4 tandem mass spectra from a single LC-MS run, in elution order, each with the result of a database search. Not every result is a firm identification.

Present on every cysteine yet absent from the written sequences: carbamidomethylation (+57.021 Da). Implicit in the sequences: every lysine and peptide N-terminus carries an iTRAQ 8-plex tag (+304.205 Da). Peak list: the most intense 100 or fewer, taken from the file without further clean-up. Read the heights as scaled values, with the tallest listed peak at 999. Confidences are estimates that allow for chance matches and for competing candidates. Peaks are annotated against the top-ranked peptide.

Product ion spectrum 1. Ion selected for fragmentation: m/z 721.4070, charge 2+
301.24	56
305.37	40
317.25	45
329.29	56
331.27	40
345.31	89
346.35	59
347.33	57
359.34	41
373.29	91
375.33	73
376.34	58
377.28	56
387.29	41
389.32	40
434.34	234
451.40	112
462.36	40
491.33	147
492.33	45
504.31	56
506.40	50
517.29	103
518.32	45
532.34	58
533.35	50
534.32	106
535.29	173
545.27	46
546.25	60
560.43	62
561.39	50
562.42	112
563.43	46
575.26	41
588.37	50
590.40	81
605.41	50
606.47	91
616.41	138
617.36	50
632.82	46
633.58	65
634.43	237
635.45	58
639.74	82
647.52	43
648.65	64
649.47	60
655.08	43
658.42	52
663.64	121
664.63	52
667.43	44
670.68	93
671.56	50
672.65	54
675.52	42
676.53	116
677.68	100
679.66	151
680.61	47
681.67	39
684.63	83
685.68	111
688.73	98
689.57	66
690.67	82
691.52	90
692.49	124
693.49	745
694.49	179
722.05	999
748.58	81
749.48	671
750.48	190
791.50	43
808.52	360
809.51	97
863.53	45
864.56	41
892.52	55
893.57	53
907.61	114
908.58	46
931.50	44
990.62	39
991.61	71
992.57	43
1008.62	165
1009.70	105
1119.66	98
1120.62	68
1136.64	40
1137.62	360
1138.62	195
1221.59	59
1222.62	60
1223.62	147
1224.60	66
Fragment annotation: no assignments
Top candidate: unassigned
Measured neutral mass: 1440.799 Da

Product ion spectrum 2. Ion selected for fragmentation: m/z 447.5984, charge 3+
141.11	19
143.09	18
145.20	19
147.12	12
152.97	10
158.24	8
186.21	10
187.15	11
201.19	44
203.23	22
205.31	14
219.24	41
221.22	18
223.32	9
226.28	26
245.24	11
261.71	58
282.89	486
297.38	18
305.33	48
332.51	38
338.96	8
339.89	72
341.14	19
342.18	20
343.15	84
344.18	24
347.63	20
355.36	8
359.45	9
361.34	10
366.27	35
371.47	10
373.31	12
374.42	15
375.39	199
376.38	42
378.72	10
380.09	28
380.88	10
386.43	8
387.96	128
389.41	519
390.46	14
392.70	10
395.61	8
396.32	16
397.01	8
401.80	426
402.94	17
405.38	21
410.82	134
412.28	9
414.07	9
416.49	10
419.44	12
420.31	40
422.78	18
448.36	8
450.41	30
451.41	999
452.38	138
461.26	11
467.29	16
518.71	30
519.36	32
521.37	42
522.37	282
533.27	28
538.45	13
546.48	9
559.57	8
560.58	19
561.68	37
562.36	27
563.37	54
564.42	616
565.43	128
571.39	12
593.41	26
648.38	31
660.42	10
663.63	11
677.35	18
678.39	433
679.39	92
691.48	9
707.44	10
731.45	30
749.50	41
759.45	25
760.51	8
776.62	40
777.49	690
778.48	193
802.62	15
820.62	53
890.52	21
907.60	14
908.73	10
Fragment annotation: 451.41 y1 +K | 226.28 y1^2 | 522.37 y2 +A | 261.71 y2^2 | 305.33 y3^2 +S | 777.49 y5 +PA | 389.41 y5^2 | 564.42 b2 +MQ | 282.89 b2^2 | 890.52 b6 | 452.38 y1+i | 565.43 b2+i | 778.48 y5+i
Top candidate: MQPASAK
Match probability: 55%
Other contenders: n/a
Measured neutral mass: 1339.773 Da

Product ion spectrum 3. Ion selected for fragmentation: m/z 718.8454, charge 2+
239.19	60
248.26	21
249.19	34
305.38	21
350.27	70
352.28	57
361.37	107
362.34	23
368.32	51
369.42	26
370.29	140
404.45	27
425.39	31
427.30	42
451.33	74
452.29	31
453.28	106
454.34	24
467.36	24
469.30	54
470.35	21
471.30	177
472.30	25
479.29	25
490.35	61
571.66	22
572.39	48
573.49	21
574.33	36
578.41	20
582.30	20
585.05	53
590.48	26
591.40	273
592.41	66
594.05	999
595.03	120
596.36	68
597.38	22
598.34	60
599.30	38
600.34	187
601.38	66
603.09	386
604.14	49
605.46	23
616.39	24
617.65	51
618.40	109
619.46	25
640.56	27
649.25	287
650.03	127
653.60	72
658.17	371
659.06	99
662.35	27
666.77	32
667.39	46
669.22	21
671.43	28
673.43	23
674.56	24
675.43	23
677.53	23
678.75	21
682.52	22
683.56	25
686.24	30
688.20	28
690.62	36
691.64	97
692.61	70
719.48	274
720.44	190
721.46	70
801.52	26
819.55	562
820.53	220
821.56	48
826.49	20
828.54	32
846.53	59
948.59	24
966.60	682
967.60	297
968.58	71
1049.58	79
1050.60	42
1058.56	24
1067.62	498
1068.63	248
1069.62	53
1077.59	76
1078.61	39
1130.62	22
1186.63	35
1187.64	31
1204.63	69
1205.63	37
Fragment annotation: no assignments
Top candidate: unassigned
Measured neutral mass: 1435.676 Da

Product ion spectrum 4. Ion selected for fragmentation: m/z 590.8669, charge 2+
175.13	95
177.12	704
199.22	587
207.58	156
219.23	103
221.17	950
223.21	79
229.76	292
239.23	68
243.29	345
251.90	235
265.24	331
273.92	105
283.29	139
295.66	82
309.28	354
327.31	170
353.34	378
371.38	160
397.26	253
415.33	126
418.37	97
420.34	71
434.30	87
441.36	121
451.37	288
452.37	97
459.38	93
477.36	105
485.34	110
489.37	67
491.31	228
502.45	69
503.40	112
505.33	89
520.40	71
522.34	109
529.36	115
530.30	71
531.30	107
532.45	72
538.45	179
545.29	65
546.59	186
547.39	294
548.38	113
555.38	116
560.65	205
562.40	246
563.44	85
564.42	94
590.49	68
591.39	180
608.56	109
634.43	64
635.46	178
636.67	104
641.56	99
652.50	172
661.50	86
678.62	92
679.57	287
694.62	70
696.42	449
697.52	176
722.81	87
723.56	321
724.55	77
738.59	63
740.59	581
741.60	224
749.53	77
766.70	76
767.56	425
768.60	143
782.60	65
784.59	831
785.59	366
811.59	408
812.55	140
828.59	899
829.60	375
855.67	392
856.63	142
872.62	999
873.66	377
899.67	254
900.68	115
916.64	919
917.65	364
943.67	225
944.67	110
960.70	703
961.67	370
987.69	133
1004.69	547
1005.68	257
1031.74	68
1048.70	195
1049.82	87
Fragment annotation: no assignments
Top candidate: unassigned
Measured neutral mass: 1179.719 Da

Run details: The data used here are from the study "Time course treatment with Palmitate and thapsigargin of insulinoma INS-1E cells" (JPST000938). The sample was obtained from Rattus rattus. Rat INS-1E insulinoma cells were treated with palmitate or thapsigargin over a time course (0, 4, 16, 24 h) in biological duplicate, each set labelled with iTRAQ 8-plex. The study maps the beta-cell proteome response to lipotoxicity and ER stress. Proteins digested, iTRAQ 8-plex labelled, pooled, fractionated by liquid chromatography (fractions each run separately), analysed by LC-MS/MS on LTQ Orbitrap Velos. The sample: material: INS-1E insulinoma cells; strain: INS-1E. Peptides were generated by digestion with trypsin. The peptide ions were fragmented by CID; the mass spectrometer was LTQ Orbitrap Velos. Fragment masses are of low resolution, good to about 0.5 m/z.